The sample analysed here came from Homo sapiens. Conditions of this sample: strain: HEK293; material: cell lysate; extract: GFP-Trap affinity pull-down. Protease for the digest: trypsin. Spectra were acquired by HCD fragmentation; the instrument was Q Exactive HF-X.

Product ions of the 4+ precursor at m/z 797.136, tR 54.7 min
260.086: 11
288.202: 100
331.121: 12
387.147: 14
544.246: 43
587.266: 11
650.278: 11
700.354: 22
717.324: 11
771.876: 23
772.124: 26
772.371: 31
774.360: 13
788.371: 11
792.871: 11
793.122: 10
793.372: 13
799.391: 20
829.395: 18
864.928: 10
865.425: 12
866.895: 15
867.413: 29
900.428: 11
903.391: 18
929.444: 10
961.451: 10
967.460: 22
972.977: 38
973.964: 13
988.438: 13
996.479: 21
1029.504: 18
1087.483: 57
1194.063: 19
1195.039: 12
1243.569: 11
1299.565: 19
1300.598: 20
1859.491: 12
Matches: {"TPSSDVLVFDYTKHPAKPDPSGECNPDLR": "90%"}
Modifications: none; Monoisotopic mass: 3184.5135 Da; Bonds covered: 12 of 28; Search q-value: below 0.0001; Order taken from the database: S4-V6, F9-K13, H14-K17, P18-D19, P20-S21, G22-E23, C24-D27, L28-R29
Matched peaks: y2 = 288.202 | PSSD internal = 387.147 | y10^2+ = 544.246 | b6 = 587.266 | y12^2+ = 650.278 | b7 = 700.354 | y6 = 717.324 | y28^4+ = 771.876 | y28^4+ isotope = 772.124 | y28^4+ 2nd isotope = 772.371 | precursor-NH3^4+ = 792.871 | precursor-NH3^4+ isotope = 793.122 | precursor-NH3^4+ 2nd isotope = 793.372 | y22^3+ = 829.395 | y16^2+ = 866.895 | y8 = 903.391 | y26^3+ = 967.460 | y18-NH3^2+ = 972.977 | y27^3+ = 996.479 | y10 = 1087.483 | y21^2+ = 1194.063 | y22^2+ = 1243.569 | y12 = 1299.565